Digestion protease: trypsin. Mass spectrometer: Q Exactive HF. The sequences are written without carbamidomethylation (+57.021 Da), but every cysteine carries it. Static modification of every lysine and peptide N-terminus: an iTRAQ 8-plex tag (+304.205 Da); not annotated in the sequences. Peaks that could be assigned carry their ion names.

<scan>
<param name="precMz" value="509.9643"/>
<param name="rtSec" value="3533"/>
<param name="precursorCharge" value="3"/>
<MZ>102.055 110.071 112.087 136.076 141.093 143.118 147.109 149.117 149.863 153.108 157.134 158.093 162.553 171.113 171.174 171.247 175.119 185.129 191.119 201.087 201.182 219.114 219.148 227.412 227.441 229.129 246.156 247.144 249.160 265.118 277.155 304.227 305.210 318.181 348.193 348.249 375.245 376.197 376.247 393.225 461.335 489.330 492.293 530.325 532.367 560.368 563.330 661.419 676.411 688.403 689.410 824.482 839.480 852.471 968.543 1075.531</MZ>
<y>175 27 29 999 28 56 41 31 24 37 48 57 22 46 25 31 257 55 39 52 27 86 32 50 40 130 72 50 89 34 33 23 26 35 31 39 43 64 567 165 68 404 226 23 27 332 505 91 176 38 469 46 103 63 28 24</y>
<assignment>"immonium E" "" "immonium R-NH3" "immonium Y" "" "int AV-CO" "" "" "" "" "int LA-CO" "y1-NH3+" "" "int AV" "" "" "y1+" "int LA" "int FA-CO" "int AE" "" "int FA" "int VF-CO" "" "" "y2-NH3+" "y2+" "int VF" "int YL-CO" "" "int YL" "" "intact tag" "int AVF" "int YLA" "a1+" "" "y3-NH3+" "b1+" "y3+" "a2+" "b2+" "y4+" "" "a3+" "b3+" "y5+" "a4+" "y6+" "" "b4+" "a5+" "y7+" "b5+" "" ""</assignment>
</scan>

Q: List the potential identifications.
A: ALAEYLAVFAR - 0.99

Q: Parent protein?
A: Endoplasmic reticulum protein SC65 (P3H4, A0A452G6I6), residues 225 to 235; the same sequence is also encoded elsewhere (other genes: 1).

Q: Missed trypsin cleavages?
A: Missed sites: 0.